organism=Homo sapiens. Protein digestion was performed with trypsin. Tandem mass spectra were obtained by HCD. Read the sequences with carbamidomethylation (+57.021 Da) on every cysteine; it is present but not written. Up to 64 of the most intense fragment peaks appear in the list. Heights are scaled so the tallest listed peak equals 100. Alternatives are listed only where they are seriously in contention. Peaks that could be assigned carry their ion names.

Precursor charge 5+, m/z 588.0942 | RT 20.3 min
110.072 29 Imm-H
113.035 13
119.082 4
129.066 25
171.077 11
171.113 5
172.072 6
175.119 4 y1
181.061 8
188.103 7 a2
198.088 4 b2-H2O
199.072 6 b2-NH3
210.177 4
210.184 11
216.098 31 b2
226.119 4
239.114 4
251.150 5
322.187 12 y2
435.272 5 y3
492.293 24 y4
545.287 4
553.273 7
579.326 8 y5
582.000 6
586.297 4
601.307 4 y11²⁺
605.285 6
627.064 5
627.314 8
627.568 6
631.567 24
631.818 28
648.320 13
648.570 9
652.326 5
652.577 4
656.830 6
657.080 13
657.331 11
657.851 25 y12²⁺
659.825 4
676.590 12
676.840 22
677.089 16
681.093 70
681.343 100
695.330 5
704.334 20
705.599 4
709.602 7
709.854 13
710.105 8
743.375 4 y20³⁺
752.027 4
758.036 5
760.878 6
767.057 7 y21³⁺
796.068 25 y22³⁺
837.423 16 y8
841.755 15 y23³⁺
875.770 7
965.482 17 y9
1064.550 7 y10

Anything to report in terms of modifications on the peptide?
Modifications to report: none.

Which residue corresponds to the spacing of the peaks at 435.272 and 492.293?
Observed difference: 57.021. Matching residue: glycine (G). Residue mass: 57.021.

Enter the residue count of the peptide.
The peptide is 27 residues long.

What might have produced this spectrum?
{"TNPTHSATRPQQTSDLHVQGNSSGIFR": "very strong, 99%"}

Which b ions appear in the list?
b2.

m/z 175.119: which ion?
The ion at m/z 175.119 is y1, corresponding to the last residue (R), charge 1+.

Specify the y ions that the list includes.
y1, y2, y3, y4, y5, y8, y9, y10, y11, y12, y20, y21, y22 and y23.